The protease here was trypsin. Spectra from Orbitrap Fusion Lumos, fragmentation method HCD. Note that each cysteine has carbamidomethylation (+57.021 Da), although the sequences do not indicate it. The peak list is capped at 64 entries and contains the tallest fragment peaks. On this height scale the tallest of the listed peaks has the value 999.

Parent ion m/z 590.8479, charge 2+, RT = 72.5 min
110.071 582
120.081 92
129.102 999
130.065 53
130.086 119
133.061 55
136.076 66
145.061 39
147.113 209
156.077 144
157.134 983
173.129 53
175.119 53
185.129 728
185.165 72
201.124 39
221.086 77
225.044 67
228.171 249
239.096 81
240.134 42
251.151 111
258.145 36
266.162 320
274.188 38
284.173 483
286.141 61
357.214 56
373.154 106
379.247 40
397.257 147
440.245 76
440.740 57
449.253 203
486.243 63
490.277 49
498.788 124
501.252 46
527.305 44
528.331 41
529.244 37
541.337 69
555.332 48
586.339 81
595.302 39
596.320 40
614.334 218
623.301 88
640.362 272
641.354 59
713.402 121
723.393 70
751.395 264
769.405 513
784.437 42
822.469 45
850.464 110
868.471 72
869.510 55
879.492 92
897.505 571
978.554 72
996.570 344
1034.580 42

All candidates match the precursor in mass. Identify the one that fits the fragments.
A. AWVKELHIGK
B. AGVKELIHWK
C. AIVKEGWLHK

C. Number of matched b and y ions: 4 for A, 3 for B and 13 for C.

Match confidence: 0.99
Ions assigned:
110.071	immonium H
129.102	y1-H2O
130.086	y1-NH3
147.113	y1
157.134	a2
185.129	b2
228.171	int(VK)
240.134	int(KE-H2O)
251.151	int(LH)
258.145	int(KE)
266.162	y2-H2O
284.173	y2
357.214	int(VKE)
373.154	int(EGW)
379.247	y3-H2O
397.257	y3
440.245	y7-H2O²⁺
440.740	y7-NH3²⁺
449.253	y7²⁺
490.277	y8-NH3²⁺
498.788	y8²⁺
501.252	int(KEGW)
541.337	b5
555.332	y9²⁺
640.362	y5
751.395	y6-H2O
769.405	y6
784.437	b7
978.554	y8-H2O
996.570	y8
1034.580	b9